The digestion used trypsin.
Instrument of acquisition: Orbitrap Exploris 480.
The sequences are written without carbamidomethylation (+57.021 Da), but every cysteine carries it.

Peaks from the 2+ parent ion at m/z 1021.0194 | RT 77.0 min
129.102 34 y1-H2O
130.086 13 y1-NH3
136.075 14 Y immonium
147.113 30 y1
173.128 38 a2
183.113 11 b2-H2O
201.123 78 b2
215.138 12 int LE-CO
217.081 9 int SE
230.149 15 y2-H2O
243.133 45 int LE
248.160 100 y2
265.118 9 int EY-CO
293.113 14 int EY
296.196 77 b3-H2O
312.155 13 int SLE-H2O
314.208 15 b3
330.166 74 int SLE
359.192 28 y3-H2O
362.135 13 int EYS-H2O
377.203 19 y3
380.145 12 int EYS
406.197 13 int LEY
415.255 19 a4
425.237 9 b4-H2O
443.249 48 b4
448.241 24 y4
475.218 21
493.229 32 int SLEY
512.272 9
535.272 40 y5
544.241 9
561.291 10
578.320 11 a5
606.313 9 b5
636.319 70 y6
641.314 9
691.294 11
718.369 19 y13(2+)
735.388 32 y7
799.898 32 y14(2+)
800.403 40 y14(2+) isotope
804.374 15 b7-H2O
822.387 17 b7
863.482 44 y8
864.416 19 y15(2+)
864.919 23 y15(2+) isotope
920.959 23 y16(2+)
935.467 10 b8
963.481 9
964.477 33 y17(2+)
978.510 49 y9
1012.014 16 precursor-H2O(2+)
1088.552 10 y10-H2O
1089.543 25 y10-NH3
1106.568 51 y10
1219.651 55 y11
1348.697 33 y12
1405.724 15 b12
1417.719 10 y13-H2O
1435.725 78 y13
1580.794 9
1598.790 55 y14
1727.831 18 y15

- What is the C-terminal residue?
  Lysine, i.e. K.

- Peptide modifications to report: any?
  Negative.

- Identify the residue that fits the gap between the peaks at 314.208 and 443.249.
  For a gap of 129.041, the match is glutamate (E), with residue mass 129.043.

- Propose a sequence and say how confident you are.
  1. ISLEYSELQDKVTSAETK (99%)

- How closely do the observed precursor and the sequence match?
  Against the calculated m/z of 1021.0204, the error is -1.0 ppm.

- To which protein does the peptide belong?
  E3 ubiquitin-protein ligase BRE1B (RNF40, O75150, Homo sapiens), residues 254 to 271.

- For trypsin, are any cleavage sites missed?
  1 (after K11).

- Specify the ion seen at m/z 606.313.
  The ion observed at m/z 606.313 is b5. It represents the first 5 residues (ISLEY), charge 1+.